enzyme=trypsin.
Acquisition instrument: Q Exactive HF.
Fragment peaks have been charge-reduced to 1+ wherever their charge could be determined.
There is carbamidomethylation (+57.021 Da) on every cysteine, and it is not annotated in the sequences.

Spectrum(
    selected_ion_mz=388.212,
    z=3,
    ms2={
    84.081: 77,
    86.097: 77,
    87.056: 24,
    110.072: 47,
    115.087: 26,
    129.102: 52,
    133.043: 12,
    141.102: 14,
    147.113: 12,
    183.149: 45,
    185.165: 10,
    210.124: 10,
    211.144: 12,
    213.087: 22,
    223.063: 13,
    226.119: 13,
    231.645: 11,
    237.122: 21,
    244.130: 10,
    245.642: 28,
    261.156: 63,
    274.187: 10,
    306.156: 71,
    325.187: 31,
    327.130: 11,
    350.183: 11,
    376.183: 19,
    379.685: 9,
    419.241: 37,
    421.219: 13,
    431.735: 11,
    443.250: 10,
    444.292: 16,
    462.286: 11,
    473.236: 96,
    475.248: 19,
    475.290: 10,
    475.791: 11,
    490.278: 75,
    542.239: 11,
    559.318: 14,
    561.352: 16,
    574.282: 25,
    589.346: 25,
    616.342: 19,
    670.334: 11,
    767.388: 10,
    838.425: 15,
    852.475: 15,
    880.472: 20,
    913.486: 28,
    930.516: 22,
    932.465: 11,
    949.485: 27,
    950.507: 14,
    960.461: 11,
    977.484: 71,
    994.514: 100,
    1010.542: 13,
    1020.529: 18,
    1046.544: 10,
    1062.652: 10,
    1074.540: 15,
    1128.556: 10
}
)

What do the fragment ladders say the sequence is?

The precursor, m/z 388.212 with charge state 3+, has neutral mass 1161.614 Da.

From a start of water plus a proton (19.018), the y ions read from the C-terminal end:
y1 147.113: +128.095 = K
y2 261.156: +114.043 = N
y3 376.183: +115.027 = D
y4 473.236: +97.053 = P
y5 574.282: +101.046 = T
Subtracting the last y ion from MH+: 588.34 = an open gap

Starting from a proton (1.007), the b series reads from the N-terminus:
b? 306.156: +305.149 = an open gap
b? 419.241: +113.085 = L/I
b? 490.278: +71.037 = A
b? 589.346: +99.068 = V

From these steps alone: {305.149}LAVTPDNK. Any L could be I.

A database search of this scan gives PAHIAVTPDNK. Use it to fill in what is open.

305.149: PAH, 305.149 by calculation
Calculated mass 1161.614 Da; observed 1161.614 Da.

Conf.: very strong
Fragment ions: y4 = 473.236; imm. K-NH3 = 84.081; imm. L/I = 86.097; b5 = 490.278; b3 = 306.156; y2 = 261.156; y1-H2O = 129.102; imm. H = 110.072; b4 = 419.241; b5++ = 245.642; b6 = 589.346; y5 = 574.282; imm. N = 87.056; int PD = 213.087; y4++ = 237.122; y3 = 376.183; a6 = 561.352; a2 = 141.102; y1 = 147.113; a5 = 462.286; int PDN = 327.130; b4++ = 210.124; y2-NH3 = 244.130